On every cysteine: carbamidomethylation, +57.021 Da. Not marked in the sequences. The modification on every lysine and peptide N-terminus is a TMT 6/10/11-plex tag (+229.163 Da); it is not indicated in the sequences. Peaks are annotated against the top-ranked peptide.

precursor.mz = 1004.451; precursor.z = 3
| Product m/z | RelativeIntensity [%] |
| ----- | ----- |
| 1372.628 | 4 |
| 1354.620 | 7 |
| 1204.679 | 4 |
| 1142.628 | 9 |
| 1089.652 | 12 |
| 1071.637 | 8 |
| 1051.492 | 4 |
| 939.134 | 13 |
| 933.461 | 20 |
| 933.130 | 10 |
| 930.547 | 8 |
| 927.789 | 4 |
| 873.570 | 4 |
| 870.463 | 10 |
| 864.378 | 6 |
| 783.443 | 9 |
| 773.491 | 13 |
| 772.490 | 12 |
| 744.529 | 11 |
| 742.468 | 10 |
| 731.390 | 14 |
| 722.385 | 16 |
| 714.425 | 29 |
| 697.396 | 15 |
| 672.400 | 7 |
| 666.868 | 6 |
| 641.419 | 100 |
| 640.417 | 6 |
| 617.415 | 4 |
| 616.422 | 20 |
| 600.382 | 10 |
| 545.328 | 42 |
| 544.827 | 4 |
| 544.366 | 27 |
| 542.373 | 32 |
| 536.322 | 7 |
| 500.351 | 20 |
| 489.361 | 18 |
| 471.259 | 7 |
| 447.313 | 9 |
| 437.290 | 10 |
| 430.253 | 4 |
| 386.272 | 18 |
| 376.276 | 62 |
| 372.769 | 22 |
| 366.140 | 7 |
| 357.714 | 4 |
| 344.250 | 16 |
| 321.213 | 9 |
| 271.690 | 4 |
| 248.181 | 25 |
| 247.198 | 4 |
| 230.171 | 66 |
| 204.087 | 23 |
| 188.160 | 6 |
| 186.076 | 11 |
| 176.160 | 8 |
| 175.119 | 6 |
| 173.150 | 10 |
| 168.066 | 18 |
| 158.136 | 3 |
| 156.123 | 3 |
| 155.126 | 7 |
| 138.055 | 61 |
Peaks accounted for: 376.276: y1; 489.361: y2; 744.529: y4; 372.769: y4(2+); 873.570: y5; 437.290: y5(2+); 1089.652: y7; 545.328: y7(2+); 1204.679: y8; 666.868: y9(2+); 731.390: y10(2+); 386.272: b1; 542.373: b2; 271.690: b2(2+); 714.425: b4; 357.714: b4(2+); 1071.637: y7-H2O; 536.322: y7-H2O(2+); 722.385: y10-H2O(2+); 697.396: b4-NH3; 783.443: b5-H3PO4; 230.171: tag ion
First choice: RRGDS(+79.97)ES(+79.97)EEDEQDSEEVRLK
ID confidence: medium
Next best: RRGDS(+79.97)ESEEDEQDS(+79.97)EEVRLK (very low); RRGDSES(+79.97)EEDEQDS(+79.97)EEVRLK (very low)
From protein: Splicing factor C9orf78 (C9orf78, Q9NZ63)
Position in protein: 11-30

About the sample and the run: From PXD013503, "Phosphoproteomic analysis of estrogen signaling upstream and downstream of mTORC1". This sample is of Homo sapiens origin. Sample conditions: strain: MCF-7; material: cells; mixed conditions: estrogen; estrogen plus rapamycin. Mass spectrometer: Q Exactive.